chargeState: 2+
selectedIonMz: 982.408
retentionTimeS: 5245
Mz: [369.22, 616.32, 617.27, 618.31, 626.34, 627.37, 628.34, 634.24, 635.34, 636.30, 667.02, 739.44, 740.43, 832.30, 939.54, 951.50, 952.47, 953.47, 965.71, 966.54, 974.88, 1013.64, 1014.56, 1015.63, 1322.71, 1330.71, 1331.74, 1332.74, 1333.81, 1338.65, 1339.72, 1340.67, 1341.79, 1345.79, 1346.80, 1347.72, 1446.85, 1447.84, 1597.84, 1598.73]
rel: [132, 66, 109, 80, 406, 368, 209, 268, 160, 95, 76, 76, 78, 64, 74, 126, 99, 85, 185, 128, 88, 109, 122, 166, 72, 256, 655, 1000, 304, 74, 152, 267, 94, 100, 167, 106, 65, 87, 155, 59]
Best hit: C(+57.02)E(+14.02)NTDPGYNC(+57.02)LPC(+57.02)PPR
Conf.: very low
Could also be: C(+57.02)ENTD(+14.02)PGYNC(+57.02)LPC(+57.02)PPR (very low)
Localization is not certain.
Explained peaks (top candidate): y3+ +PPR (369.22), y5+ +PC(+57.02) (626.34), y6+ +L (739.44), y8+ +NC(+57.02) (1013.64), y11+ +PGY (1330.71), b5+ (634.24), b8+ +PGY (951.50), b11+ +NC(+57.02)L (1338.65), b5-H2O+ (616.32), b5-NH3+ (617.27)

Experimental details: The sample is from Homo sapiens. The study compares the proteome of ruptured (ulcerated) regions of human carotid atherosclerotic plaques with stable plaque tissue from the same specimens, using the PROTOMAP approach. Experimental condition: material: carotid atherosclerotic plaque tissue; clinical group: carotid atherosclerosis; method: SDS-PAGE in-gel tryptic digest, label-free LC-MS/MS; fraction: gel band 3. Proteolytic enzyme: trypsin. Fragmentation type: CID. MS2 resolution: low (0.5 m/z tolerance).